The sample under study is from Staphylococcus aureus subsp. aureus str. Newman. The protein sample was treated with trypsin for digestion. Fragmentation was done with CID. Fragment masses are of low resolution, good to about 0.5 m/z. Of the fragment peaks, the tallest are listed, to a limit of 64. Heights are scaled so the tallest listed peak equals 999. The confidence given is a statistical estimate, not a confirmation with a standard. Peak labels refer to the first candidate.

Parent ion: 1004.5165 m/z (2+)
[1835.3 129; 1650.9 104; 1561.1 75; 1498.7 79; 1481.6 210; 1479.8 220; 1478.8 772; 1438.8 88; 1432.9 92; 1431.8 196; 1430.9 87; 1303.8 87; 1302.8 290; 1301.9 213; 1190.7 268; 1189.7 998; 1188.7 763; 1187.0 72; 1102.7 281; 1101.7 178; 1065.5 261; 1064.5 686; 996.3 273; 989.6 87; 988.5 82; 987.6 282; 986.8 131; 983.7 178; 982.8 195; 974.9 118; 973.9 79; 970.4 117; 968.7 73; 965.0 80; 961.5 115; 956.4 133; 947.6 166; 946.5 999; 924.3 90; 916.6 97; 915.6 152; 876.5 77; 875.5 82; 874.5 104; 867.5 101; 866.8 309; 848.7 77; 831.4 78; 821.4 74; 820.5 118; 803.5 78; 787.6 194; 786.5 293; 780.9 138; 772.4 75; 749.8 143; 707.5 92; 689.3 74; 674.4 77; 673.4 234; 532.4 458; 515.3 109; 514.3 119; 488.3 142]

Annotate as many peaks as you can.
488.3 → y4
673.4 → y5
674.4 → y5+i
689.3 → b6-H2O
786.5 → y6
787.6 → y6+i
820.5 → b7
821.4 → b7+i
866.8 → y15²⁺
915.6 → y7
916.6 → y7+i
1101.7 → y9
1188.7 → y10
1301.9 → y11
1430.9 → y12

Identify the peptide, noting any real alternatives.
1. YLGDEEISVSELK(+57.02)EAIR, probability 85%

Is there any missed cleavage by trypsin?
The peptide contains none.

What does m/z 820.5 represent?
The peak at m/z 820.5 comes from b7, that is, the first 7 residues (YLGDEEI), charge 1+.